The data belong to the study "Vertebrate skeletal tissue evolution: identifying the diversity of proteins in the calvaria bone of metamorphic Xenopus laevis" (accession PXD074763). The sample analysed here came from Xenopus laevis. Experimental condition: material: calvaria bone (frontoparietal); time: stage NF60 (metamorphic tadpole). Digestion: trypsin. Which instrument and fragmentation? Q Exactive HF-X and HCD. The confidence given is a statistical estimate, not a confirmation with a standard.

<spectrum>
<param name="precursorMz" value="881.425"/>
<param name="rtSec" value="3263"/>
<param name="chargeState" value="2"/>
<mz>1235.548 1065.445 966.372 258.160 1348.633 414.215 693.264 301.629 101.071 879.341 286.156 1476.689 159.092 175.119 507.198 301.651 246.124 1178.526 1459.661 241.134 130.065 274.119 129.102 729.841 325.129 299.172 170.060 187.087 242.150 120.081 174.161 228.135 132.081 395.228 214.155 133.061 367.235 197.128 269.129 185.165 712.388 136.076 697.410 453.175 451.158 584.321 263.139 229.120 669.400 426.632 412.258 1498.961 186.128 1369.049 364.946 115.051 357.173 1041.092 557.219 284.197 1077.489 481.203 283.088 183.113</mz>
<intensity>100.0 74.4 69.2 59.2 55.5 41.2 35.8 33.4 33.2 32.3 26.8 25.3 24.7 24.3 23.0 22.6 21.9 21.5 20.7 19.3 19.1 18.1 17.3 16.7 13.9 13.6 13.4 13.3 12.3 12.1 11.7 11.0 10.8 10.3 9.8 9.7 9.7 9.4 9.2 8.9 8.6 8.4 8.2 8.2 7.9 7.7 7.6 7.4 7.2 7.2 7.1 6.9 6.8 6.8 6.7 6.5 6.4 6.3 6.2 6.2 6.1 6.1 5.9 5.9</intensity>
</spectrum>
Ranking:
1. WVQLGIVSWGEGC[Carbamidomethyl]DR | 0.99
Mods: carbamidomethylation on C13 | Elemental formula: C78H116N22O23S | Theoretical neutral mass: 1760.8304 Da | Share of listed intensity explained: 68% | Bond coverage: 10 of 14 | Neutral mass: 1760.835 Da | Residues whose order the peaks leave open: W1-V2, G10-E11, G12-D14
Assigned peaks:
y1	175.119
y4	507.198
y6	693.264
y7	879.341
y8	966.372
y9	1065.445
y10	1178.526
y11	1235.548
y12	1348.633
y13	1476.689
b2	286.156
b3	414.215
b5	584.321
b6	697.410
y13-NH3	1459.661
y13-H2O++	729.841
a2	258.160
internal-QL-CO	214.155
internal-VQ	228.135
internal-QL	242.150
internal-SW-CO	246.124
internal-SW	274.119
internal-LGI	284.197
internal-QLG	299.172
internal-QLGI	412.258
imm(Q)	101.071
imm(W)	159.092